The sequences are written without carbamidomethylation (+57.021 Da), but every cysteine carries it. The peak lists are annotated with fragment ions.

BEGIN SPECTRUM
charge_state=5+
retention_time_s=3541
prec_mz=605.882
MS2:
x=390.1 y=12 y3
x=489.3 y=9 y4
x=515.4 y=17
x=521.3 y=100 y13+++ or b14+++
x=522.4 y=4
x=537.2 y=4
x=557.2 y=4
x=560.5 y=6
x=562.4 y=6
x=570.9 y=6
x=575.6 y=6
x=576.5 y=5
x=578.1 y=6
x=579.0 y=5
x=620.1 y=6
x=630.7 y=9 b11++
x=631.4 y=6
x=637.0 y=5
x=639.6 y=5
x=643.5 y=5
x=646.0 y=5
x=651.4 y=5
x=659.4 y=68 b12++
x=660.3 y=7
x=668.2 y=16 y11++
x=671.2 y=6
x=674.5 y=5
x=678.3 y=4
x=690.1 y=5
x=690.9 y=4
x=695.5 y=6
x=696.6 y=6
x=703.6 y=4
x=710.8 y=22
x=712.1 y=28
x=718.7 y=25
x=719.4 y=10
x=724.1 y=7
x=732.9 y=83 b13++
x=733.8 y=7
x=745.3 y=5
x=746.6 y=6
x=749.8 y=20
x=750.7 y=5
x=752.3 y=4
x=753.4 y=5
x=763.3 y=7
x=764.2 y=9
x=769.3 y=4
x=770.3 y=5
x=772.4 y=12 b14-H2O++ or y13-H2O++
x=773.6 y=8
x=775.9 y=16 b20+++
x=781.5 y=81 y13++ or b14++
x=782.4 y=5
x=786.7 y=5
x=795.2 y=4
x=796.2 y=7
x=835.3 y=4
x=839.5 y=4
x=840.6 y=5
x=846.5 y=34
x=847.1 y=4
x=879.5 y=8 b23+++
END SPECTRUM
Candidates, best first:
1. GVMEHLEHQAQGFPEEFRDSPDVTNR (prob. 90%)
PTMs: none
Chemical formula: C129H193N39O44S
Theoretical neutral mass: 3024.3784 Da
Bonds covered: 7 of 25
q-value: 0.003
Protein's organism: Mus musculus
Residues the ladder does not order: G1-Q11, P14-E15, E16-S20, P21-D22, T24-R26

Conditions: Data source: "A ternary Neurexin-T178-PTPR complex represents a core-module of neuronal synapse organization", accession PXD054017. The study covers Mus musculus and Rattus norvegicus. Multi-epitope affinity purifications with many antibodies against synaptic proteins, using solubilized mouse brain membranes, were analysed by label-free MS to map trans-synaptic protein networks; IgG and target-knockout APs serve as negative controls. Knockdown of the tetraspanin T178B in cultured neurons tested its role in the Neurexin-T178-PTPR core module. Sample conditions: material: brain membrane fraction; treatment: affinity purification with anti-NRX1A; method: Orbitrap Elite, CID top10. The sample was digested using trypsin. The peptide ions were fragmented by CID. Fragment masses are of low resolution, good to about 0.5 m/z.